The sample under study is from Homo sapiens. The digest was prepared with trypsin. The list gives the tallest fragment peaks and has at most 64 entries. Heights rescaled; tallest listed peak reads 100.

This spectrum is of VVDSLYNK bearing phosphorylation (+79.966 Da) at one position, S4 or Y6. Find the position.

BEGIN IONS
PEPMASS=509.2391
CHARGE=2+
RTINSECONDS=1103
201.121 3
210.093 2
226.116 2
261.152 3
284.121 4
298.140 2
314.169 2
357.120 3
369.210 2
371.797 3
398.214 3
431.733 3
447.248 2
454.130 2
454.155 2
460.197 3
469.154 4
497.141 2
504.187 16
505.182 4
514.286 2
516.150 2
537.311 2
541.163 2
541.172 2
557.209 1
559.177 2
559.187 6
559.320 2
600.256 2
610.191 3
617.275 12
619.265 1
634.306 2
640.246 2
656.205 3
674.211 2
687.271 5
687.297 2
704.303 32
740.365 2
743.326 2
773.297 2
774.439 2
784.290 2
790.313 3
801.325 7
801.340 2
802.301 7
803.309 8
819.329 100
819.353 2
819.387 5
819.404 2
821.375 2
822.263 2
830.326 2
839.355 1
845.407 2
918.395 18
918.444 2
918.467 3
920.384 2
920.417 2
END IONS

ion(s): y3+ at 504.187, b5+ at 514.286 and y4+ at 617.275 | fits: Y6 | does not fit: S4. Modified at Y6: VVDSLY[Phospho]NK.

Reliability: firm, 99%
Peaks accounted for: 261.152 [y2+], 504.187 [y3+], 617.275 [y4+], 704.303 [y5+], 819.329 [y6+], 918.395 [y7+], 314.169 [b3+], 514.286 [b5+], 687.271 [y5-NH3+], 801.325 [y6-H2O+], 802.301 [y6-NH3+], 357.120 [internal LY[Phospho]], 559.177 [internal DSLY[Phospho]]